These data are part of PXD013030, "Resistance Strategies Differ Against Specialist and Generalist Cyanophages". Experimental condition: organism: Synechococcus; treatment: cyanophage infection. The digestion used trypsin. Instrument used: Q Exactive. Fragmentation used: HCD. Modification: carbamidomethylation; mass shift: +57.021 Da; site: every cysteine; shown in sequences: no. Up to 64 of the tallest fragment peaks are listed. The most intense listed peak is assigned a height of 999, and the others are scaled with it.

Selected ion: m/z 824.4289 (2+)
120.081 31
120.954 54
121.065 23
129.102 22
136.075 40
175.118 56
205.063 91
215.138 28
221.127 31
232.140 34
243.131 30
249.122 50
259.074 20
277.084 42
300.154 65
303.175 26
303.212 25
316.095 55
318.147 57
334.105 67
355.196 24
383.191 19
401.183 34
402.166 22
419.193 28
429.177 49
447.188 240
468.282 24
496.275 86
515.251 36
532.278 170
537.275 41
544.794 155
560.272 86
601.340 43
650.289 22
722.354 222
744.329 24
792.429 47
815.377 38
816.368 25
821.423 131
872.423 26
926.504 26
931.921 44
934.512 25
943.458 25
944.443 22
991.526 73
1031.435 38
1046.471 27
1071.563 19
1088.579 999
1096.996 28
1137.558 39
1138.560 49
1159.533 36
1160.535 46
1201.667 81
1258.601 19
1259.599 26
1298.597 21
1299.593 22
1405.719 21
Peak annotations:
175.118 → y1
232.140 → y2
303.175 → y3
537.275 → y5
722.354 → y7
821.423 → y8
934.512 → y9
991.526 → y10
1088.579 → y11
544.794 → y11^2
1201.667 → y12
601.340 → y12^2
1405.719 → y14
243.131 → b2
300.154 → b3
447.188 → b4
560.272 → b5
926.504 → b9
1071.563 → y11-17
383.191 → b4-64
429.177 → b4-18
496.275 → b5-64
215.138 → a2
419.193 → a4
532.278 → a5
792.429 → p-64^2
205.063 → internal GM(ox)
316.095 → internal EGM(ox)-18
318.147 → internal GM(ox)L
334.105 → internal EGM(ox)
120.081 → imm F
Possible peptides: {"LEGM(ox)LPGLVGQSFAGR": 0.99}
PTMs: oxidation on M4 | Molecular formula: C72H118N20O22S | Explained intensity: 75% | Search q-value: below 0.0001 | Measured neutral mass: 1646.843 Da | Residues whose order the peaks leave open: L1-E2, G10-Q11, S12-F13